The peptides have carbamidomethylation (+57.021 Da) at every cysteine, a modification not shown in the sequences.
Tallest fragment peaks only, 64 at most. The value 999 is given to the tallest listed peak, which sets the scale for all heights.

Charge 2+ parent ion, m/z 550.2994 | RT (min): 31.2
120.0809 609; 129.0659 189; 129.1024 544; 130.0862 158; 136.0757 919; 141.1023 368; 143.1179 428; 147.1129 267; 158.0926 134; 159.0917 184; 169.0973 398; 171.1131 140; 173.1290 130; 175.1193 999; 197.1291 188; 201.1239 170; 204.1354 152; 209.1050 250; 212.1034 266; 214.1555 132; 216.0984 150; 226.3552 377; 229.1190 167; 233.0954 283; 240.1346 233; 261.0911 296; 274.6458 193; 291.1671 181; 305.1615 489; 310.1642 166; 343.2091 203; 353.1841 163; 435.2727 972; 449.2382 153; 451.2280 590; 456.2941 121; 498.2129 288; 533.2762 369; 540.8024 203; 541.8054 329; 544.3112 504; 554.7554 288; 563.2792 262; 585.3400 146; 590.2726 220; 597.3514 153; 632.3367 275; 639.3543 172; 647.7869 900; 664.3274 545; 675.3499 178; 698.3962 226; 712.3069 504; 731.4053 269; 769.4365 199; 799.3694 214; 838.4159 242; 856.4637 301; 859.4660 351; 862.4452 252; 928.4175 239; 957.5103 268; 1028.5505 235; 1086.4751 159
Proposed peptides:
  AATSATSVHVR - 90%
Molecular formula: C45H78N16O16 | Calculated mass: 1098.5782 Da | Explained intensity: 14% | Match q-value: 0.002 | Protein: MICAL-like protein 2 (MICALL2, Q8IY33) | Position in protein: 307-317 | Taxon: Homo sapiens | Neutral mass: 1098.584 Da | Termini: one end was not made by the enzyme
Assignments: [(158.09, "y1-NH3"), (175.12, "y1"), (590.27, "b7"), (597.35, "y5"), (698.40, "y6"), (769.44, "y7"), (856.46, "y8"), (957.51, "y9"), (1028.55, "y10")]

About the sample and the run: Taxon: Homo sapiens. Sample conditions: strain: MCF7; material: cells; extract: pan-14-3-3 immunoprecipitation. Protein digestion was performed with trypsin. Instrument: Orbitrap Exploris 480, HCD.